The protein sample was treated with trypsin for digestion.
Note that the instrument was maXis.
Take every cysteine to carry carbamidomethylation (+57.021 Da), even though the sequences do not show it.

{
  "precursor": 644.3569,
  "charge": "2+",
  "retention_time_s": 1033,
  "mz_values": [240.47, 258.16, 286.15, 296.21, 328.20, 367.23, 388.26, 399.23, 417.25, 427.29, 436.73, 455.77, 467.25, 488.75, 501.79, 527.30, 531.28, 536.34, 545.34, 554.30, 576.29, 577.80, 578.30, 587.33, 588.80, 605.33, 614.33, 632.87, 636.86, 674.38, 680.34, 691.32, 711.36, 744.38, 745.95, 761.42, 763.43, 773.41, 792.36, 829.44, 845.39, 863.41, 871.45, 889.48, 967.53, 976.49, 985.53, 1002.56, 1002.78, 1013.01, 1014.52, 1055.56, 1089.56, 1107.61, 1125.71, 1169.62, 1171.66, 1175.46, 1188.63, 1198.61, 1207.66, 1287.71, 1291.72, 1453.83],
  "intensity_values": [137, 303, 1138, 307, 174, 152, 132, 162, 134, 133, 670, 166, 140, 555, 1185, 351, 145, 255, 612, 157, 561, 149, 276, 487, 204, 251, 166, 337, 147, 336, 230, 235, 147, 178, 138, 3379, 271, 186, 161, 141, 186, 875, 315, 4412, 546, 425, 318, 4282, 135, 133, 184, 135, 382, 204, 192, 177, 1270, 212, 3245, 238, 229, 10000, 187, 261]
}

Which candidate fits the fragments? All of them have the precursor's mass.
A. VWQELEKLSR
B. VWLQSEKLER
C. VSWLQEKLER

Answer: B

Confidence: 99%
Peak labels: 417.25 [y3], 545.34 [y4], 674.38 [y5], 761.42 [y6], 889.48 [y7], 1002.56 [y8], 501.79 [y8++], 1188.63 [y9], 286.15 [b2], 399.23 [b3], 527.30 [b4], 614.33 [b5], 871.45 [b7], 744.38 [y6-NH3], 436.73 [y7-NH3++], 985.53 [y8-NH3], 967.53 [b8-NH3], 258.16 [a2], 1287.71 [precursor]
Probably co-isolated: LSIIATDHTYR, charge 2, m/z 645.35; its peaks: 427.29 [b4], 792.36 [y6], 863.41 [y7], 976.49 [y8]